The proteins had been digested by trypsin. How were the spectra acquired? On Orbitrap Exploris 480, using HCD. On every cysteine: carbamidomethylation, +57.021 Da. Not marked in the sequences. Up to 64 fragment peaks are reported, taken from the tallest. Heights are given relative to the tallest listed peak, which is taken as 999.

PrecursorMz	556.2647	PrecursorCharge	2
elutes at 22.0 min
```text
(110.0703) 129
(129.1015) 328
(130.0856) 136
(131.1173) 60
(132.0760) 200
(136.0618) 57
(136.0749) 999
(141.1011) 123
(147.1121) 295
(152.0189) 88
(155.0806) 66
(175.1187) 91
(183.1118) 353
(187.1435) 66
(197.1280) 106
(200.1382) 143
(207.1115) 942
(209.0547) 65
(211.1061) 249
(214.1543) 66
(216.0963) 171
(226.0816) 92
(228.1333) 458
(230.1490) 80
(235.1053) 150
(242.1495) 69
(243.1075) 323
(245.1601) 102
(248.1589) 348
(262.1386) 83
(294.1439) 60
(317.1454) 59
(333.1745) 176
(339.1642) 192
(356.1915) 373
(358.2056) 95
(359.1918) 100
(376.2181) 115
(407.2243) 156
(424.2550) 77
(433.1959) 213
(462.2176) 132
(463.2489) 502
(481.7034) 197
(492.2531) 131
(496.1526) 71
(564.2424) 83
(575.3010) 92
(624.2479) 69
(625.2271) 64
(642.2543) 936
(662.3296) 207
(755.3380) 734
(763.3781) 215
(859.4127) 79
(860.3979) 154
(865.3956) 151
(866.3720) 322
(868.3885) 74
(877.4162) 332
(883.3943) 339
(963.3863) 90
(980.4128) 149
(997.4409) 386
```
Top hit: AYNTSLEADK
Confidence: secure
Elemental formula: C47H74N12O19
Precursor mass error: -4.0 ppm
Order not fixed by the main ion series: A1-Y2
Identified fragments: 136.07 = imm. Y, 207.11 = a2, 877.42 = y8, 129.10 = y1-H2O, 147.11 = y1, 763.38 = y7, 662.33 = y6, 333.17 = y3, 860.40 = y8-NH3, 235.11 = b2, 130.09 = y1-NH3, 462.22 = y4, 575.30 = y5, 262.14 = y2, 859.41 = y8-H2O